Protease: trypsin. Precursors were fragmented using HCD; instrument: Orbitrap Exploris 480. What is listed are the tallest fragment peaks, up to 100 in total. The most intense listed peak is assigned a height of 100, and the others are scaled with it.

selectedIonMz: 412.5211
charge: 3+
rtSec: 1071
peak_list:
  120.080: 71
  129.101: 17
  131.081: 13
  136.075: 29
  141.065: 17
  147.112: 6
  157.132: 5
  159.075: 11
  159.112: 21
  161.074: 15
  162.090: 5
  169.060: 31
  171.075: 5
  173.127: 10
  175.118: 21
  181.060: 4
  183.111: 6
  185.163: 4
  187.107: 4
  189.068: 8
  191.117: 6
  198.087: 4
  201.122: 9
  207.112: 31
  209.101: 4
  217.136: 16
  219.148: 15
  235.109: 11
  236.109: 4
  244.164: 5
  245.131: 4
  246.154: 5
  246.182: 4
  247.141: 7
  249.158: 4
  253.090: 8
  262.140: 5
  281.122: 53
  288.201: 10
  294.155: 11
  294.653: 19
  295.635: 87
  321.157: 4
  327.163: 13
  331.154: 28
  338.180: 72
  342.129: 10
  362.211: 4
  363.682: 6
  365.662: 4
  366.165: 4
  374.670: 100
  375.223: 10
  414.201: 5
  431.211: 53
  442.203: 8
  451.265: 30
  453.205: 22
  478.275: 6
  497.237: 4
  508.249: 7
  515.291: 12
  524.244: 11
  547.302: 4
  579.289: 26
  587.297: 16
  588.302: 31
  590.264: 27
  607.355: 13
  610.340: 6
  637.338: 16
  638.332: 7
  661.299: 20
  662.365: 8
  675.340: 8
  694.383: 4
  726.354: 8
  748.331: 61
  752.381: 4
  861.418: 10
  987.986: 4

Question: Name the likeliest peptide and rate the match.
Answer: EGGMISAHDYR 99%

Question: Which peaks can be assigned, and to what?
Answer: {"374.670": "y_6^2+", "295.635": "y_4^2+", "338.180": "y_2", "748.331": "y_6", "431.211": "y_7^2+", "169.060": "b_2-H2O", "136.075": "imm Y", "331.154": "y_5^2+", "590.264": "y_4", "453.205": "y_3", "175.118": "y_1", "661.299": "y_5", "217.136": "MI-CO internal", "161.074": "GM-CO internal", "159.075": "a_2", "861.418": "y_7", "173.127": "IS-CO internal", "201.122": "IS internal", "189.068": "GM internal", "253.090": "HD internal", "183.111": "IS-H2O internal", "209.101": "AH internal", "365.662": "y_6-H2O^2+", "321.157": "y_2-NH3", "245.131": "MI internal"}

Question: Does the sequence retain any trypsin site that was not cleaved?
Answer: The peptide contains none.